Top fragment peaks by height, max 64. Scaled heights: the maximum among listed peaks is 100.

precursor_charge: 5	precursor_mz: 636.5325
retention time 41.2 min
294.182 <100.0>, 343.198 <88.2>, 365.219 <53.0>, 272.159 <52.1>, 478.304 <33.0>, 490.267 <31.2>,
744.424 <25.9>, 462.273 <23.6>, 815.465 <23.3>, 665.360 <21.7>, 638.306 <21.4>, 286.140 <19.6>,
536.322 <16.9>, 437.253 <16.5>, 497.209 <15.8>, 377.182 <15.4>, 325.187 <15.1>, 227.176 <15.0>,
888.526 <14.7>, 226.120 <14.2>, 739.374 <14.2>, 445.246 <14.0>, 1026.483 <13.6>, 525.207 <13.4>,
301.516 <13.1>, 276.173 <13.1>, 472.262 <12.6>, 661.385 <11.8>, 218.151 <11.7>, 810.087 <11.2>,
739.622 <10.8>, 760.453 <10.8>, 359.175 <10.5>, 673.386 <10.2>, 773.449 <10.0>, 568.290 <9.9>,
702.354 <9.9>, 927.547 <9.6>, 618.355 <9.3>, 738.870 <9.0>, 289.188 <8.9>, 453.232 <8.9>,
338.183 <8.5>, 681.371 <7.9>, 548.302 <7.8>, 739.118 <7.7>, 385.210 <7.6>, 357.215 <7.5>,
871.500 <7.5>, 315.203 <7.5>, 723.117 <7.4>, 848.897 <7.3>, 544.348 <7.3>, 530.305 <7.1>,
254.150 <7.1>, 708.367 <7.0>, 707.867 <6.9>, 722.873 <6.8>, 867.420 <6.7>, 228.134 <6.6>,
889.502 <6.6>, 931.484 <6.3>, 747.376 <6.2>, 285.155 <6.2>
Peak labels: 218.151 -> y2 +AK, 289.188 -> y3 +A, 544.348 -> y6 +LAA, 673.386 -> y7 +E, 744.424 -> y8 +A, 815.465 -> y9 +A, 810.087 -> y24^3, 227.176 -> b2 +IL, 272.159 -> y3-NH3, 343.198 -> y4-NH3, 285.155 -> int AAAA, 385.210 -> int AAEL
Best match: ILSDANHPLVQRVDTM(ox)DGAADKAAELAAAAK
Estimated probability: 0.90
Chemical formula: C134H224N40O47S | Calculated monoisotopic mass: 3177.6088 Da | Share of listed intensity explained: 26% | From protein: Succinate--CoA ligase [ADP-forming] subunit beta (sucC, A0ABY6IA98) | Species: Streptomyces peucetius | Neutral mass: 3177.626 Da

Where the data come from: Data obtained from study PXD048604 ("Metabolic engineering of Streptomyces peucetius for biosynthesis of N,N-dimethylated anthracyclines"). Biological source: Streptomyces peucetius subsp. caesius. Digestion protease: trypsin. Mass spectrometer Q Exactive HF, fragmentation HCD.